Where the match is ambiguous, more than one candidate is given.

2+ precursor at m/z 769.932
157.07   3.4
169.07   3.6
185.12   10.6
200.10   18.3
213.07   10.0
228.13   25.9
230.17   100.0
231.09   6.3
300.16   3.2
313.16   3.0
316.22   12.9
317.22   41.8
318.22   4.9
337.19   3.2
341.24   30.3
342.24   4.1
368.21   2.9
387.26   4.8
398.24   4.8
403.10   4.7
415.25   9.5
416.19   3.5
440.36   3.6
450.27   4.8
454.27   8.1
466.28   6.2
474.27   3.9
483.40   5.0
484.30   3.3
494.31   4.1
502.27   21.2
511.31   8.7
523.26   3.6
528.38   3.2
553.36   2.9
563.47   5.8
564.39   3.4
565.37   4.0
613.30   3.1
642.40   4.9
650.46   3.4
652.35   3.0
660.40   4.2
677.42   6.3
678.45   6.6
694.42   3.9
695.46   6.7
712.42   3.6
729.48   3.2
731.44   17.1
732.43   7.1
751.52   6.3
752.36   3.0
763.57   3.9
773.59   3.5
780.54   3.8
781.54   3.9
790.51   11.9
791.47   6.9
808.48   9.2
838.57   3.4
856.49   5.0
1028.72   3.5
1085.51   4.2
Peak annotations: 230.17 [y2] | 317.22 [y3] | 731.44 [y7] | 1028.72 [y10] | 1085.51 [y11] | 228.13 [b2] | 341.24 [b3] | 454.27 [b4] | 511.31 [b5] | 695.46 [b7] | 808.48 [b8] | 213.07 [y2-NH3] | 300.16 [y3-NH3] | 398.24 [y4-H2O] | 494.31 [b5-NH3] | 677.42 [b7-H2O] | 678.45 [b7-NH3] | 790.51 [b8-H2O] | 200.10 [a2] | 313.16 [a3] | 483.40 [a5] | 780.54 [a8] | 732.43 [y7 13C]
Matches:
1. NILLGPSLPAFVSPN (secure, 99%)
Modified residues: none; Formula: C72H115N17O20; Monoisotopic mass: 1537.8504 Da; Cleavages seen: 8 of 14; Observed mass: 1537.849 Da

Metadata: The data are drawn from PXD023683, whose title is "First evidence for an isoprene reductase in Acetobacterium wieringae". Recorded for this sample: organism: enrichment culture (Acetobacterium wieringae and Comamonas sp.); material: cells; medium: H2/bicarbonate minimal medium; treatment: isoprene; time: 10 days. Proteolysis was carried out with trypsin. Data were collected with HCD fragmentation on Orbitrap Fusion Lumos. Fragment tolerance: 0.5 m/z.